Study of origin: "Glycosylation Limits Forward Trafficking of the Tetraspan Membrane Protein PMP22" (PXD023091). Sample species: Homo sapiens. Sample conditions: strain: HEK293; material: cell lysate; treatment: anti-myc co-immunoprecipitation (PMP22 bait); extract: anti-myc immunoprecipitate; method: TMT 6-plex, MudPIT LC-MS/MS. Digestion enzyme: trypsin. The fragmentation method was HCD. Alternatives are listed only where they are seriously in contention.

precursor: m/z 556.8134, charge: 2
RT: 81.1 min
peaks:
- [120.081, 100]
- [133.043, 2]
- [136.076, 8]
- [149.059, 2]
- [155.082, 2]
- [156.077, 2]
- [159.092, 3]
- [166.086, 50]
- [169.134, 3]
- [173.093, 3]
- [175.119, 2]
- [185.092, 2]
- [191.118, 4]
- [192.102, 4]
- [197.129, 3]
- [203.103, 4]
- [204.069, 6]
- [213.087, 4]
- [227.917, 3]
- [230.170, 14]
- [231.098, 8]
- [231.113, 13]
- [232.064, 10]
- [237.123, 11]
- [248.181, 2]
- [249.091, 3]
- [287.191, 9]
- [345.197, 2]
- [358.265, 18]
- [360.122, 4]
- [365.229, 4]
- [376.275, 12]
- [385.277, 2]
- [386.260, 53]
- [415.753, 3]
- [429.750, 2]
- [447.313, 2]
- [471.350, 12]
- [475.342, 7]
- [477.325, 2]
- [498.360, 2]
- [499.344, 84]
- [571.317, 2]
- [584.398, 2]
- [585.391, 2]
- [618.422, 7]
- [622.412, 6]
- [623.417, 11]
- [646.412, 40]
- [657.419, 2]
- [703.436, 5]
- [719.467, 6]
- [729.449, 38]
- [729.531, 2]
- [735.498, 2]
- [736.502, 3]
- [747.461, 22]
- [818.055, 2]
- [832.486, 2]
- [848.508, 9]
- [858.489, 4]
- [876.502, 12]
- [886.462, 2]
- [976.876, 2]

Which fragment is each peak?
120.08 is F immonium, 499.34 is b3, 386.26 is b2, 166.09 is y1, 646.41 is b4, 729.45 is b5-H2O, 747.46 is b5, 358.27 is a2, 230.17 is whole tag, 876.50 is b6, 471.35 is a3, 237.12 is y2, 848.51 is a6, 287.19 is b1, 231.10 is TE internal, 618.42 is a4, 719.47 is a5, 203.10 is TE-CO internal, 858.49 is b6-H2O, 213.09 is TE-H2O internal

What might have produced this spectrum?
[TMT6plex]-GVIFTEAF (0.99)

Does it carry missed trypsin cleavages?
None were missed.

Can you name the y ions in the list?
y1 and y2.

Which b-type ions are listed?
b1, b2, b3, b4, b5 and b6.